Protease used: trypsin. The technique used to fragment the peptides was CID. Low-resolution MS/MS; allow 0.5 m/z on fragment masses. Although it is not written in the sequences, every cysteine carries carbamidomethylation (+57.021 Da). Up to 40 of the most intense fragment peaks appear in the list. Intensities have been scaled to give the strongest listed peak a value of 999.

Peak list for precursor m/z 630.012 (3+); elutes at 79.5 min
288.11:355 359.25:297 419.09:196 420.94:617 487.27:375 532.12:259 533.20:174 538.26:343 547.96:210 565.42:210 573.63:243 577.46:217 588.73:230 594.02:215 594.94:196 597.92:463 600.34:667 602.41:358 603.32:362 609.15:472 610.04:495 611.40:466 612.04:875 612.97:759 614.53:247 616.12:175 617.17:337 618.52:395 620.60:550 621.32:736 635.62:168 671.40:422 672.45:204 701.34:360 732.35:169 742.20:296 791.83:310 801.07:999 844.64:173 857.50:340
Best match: GTLM[Oxidation]LASVDELAAIQALR, near certain
Order taken from the database: G1-M4, S7-L11
Ion assignments:
| m/z | ion |
|---|---|
| 288.11 | y2+ |
| 359.25 | y3+ |
| 487.27 | y4+ |
| 600.34 | y5+ |
| 671.40 | y6+ |
| 419.09 | b4+ |
| 532.12 | b5+ |
| 603.32 | b6+ |
| 573.63 | b11++ |
| 609.15 | b12++ |
| 701.34 | b14++ |
| 801.07 | b16++ |
| 857.50 | b17++ |
| 672.45 | y6+ isotope |